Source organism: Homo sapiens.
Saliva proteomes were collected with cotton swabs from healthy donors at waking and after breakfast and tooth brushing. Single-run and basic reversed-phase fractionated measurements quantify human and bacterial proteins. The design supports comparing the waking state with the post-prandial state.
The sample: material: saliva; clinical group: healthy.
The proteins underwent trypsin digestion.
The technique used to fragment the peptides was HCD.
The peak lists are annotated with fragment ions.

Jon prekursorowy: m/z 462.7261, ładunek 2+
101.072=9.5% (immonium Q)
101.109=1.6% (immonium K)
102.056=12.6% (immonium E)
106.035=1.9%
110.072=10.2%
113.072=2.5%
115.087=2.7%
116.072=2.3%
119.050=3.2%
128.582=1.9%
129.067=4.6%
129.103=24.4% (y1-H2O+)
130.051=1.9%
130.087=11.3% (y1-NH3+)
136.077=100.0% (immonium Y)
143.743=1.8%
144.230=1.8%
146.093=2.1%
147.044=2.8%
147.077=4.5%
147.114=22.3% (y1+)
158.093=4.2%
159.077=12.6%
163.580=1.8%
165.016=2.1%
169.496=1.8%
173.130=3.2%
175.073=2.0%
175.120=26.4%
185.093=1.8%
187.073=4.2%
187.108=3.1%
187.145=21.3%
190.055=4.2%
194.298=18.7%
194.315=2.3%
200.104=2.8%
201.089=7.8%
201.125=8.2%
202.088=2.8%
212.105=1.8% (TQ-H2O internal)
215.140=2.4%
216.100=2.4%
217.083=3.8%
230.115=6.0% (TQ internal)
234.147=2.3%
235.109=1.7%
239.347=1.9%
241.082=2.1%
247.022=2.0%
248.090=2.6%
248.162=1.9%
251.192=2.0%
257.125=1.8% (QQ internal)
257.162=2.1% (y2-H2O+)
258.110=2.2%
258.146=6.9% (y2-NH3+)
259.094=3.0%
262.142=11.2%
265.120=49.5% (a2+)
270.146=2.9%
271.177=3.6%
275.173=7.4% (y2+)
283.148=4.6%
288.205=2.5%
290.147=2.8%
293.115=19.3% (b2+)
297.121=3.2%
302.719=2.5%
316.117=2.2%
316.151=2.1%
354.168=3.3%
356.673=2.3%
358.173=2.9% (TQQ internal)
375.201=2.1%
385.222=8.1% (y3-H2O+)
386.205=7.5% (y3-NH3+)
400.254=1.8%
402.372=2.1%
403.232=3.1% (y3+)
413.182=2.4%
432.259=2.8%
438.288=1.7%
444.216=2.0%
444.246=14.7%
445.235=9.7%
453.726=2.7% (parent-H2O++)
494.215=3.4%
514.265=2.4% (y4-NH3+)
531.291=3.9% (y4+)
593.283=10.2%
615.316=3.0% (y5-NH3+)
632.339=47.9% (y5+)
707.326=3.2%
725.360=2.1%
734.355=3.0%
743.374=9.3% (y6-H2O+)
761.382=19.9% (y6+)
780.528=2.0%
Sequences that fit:
  YETQQQK, 99%
Explained intensity: 55%
Taxon: Homo sapiens